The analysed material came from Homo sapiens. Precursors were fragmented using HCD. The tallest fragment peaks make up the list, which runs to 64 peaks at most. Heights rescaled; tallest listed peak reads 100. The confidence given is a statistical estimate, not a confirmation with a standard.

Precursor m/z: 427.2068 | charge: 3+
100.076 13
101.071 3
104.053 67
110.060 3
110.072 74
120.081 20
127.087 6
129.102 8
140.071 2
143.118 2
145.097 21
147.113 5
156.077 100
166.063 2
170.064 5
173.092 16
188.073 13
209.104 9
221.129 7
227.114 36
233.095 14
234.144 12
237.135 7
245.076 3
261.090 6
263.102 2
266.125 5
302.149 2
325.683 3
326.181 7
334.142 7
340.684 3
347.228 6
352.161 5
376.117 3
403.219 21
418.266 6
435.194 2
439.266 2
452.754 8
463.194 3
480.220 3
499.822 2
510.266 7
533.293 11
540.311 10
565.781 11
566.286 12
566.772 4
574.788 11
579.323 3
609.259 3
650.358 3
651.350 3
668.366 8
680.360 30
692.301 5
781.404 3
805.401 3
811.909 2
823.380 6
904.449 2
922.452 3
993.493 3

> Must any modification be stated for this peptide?
No reportable modification.

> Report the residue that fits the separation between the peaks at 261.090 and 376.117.
The gap equals 115.027 and corresponds to aspartate (D), which has a residue mass of 115.027.

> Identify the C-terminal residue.
It is histidine (H).

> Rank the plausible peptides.
MEDVHQTLVAH
Chance of being right: 99%

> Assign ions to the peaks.
156.077 → y1 +H
227.114 → y2 +A
326.181 → y3 +V
439.266 → y4 +L
540.311 → y5 +T
668.366 → y6 +Q
403.219 → y7 2+ +H
452.754 → y8 2+ +V
510.266 → y9 2+ +D
574.788 → y10 2+ +E
261.090 → b2 +ME
376.117 → b3 +D
209.104 → y2-H2O
650.358 → y6-H2O
651.350 → y6-NH3
325.683 → y6-H2O 2+
565.781 → y10-H2O 2+
233.095 → a2
237.135 → VH internal
245.076 → ED internal
266.125 → HQ internal
352.161 → DVH internal
480.220 → DVHQ internal
101.071 → imm(Q)
104.053 → imm(M)
110.072 → imm(H)
566.286 → y10-H2O 2+ iso1

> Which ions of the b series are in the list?
b2 and b3.

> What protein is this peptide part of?
Breast cancer anti-estrogen resistance protein 1 (BCAR1, P56945), residues 548 to 558.

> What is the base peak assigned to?
The peak at m/z 156.077 is y1: the last residue (H), charge 1+.